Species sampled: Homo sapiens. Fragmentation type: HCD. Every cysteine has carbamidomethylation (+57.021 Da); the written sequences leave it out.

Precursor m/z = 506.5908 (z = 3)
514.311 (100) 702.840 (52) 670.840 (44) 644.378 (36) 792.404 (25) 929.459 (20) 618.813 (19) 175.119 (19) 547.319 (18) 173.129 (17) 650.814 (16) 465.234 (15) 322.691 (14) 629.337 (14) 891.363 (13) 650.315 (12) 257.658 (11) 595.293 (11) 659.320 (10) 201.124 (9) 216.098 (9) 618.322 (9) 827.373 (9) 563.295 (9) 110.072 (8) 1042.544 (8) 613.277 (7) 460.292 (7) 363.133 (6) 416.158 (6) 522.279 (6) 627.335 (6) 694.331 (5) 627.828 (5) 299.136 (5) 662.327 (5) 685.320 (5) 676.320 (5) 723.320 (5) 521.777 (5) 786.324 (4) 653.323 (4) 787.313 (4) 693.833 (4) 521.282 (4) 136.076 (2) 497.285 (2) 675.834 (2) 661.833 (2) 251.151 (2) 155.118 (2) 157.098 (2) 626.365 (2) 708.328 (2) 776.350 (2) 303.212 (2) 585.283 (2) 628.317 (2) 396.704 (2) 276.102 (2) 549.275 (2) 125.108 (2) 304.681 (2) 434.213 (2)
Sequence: LSQM[+15.9949]LHYDPNKR
P(correct): 0.99
Calculated mass: 1516.7456 Da; Mass error: +3.2 ppm; Share of listed intensity explained: 68%; Protein: Cyclin-dependent kinase 2 (CDK2, P24941); Residues: 263-274
What each peak is:
514.311	y4
702.840	y11^2
670.840	y11-CH4SO^2
792.404	y6
929.459	y7
175.119	y1
173.129	a2
650.814	y10-NH3^2
465.234	y7^2
629.337	y5
650.315	y10-H2O^2
257.658	y4^2
595.293	y9^2
659.320	y10^2
201.124	b2
216.098	internal SQ
563.295	y9-CH4SO^2
110.072	imm H
1042.544	y8
363.133	internal SQM[+15.9949]
416.158	internal HYD
522.279	y8^2 isotope
694.331	y11-NH3^2
521.777	y8^2
693.833	y11-H2O^2
136.076	imm Y
497.285	y4-NH3
251.151	internal LH
303.212	y2
396.704	y6^2
276.102	internal QM[+15.9949]